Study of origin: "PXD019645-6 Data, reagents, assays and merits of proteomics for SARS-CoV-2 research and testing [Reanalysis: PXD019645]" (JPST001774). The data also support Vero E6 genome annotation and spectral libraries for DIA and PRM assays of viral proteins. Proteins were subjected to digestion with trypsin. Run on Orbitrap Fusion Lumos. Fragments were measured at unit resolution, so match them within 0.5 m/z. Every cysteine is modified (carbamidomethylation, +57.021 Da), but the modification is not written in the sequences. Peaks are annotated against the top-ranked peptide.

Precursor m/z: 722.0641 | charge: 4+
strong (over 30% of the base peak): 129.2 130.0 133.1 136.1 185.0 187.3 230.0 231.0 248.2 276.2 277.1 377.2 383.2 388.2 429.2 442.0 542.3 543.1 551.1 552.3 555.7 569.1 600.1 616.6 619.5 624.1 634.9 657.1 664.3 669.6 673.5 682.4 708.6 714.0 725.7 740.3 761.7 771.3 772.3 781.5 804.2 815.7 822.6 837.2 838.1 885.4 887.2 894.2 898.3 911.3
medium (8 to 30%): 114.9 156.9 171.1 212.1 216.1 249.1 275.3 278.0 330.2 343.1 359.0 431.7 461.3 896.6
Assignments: y3 +NVR at 388.2, y4 +Y at 551.1, y6 +GY at 771.3, y7 +N at 885.4, y11(2+) at 664.3, b3 +CDT at 377.2, b7(2+) at 431.7, b3-H2O at 359.0, a1 at 133.1, a2 at 248.2, b2 or y4(2+) at 276.2, immonium Y at 136.1
Plausible peptides: {"CDTIDTREEYEM(ox)KDPTNGYYNVR": 0.99}
Bond coverage: 7 of 22